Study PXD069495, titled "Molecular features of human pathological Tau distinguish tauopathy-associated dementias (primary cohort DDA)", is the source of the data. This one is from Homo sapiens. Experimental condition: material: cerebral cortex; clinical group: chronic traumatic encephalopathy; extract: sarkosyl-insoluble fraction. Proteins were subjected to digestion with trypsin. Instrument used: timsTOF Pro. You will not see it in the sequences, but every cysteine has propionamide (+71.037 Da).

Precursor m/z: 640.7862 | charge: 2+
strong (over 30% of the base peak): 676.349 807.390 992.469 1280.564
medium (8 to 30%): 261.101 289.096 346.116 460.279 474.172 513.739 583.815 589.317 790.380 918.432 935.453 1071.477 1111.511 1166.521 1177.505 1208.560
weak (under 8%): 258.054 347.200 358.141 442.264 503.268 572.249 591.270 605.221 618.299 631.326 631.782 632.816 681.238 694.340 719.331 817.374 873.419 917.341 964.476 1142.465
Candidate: NCGQMSEIEAK - 0.99
Calculated mass: 1279.5537 Da
Explained intensity: 68%
Backbone bonds with an ion: 7 of 10
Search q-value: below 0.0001
Protein match: Talin-1 (TLN1, Q9Y490)
Protein positions: 285-295
Organism: Homo sapiens
Precursor neutral mass: 1279.558 Da
Order taken from the database: I8-K11
Peaks accounted for:
- 460.28: y_4+
- 589.32: y_5+
- 676.35: y_6+
- 807.39: y_7+
- 935.45: y_8+
- 992.47: y_9+
- 1166.52: y_10+
- 289.10: b_2+
- 346.12: b_3+
- 474.17: b_4+
- 605.22: b_5+
- 442.26: y_4-H2O+
- 918.43: y_8-NH3+
- 917.34: b_8-NH3+
- 261.10: a_2+
- 631.78: p-H2O++
- 1280.56: p+